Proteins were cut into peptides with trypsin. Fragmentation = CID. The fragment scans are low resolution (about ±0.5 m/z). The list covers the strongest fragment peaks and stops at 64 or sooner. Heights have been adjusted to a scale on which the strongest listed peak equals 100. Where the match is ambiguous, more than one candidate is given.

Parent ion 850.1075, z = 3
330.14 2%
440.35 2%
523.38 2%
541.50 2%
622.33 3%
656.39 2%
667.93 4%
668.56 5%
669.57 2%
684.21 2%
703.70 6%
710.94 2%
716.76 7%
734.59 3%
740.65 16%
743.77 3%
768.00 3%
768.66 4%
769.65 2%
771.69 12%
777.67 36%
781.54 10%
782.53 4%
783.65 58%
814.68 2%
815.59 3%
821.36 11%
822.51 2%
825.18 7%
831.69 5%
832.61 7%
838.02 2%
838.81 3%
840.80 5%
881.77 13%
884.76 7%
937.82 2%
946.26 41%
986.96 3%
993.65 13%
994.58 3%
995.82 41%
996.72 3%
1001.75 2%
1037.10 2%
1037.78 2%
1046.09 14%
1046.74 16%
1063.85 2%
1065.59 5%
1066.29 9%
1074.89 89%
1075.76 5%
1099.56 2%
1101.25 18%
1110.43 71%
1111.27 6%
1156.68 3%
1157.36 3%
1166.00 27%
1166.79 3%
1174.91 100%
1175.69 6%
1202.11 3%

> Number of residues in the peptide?
The peptide is 24 residues long.

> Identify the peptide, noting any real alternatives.
1. SIEAGTVEINEAGRKPDLPFGGYK, 99%

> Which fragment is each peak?
| m/z | ion |
|---|---|
| 1174.91 | y22²⁺ |
| 1074.89 | y20²⁺ |
| 1110.43 | y21²⁺ |
| 783.65 | y22³⁺ |
| 995.82 | y18²⁺ |
| 946.26 | y17²⁺ |
| 1166.00 | y22-H2O²⁺ or y22-NH3²⁺ |
| 1101.25 | y21-H2O²⁺ |
| 740.65 | y21³⁺ |
| 1046.09 | y19²⁺ |
| 993.65 | y9 |
| 881.77 | y16²⁺ |
| 821.36 | y23³⁺ |
| 781.54 | y7 |
| 667.93 | y12²⁺ |
| 782.53 | y7 13C |
| 994.58 | y9 13C |
| 768.00 | y14²⁺ |
| 330.14 | b3 |

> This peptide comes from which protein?
Putative aldehyde dehydrogenase (SAV2122, Q99SD6), residues 425 to 448.

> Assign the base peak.
m/z 1174.91 corresponds to y22²⁺, i.e. the last 22 residues (EAGTVEINEAGRKPDLPFGGYK), charge 2+.

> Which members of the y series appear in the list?
y7, y9, y12, y14, y16, y17, y18, y19, y20, y21, y22 and y23.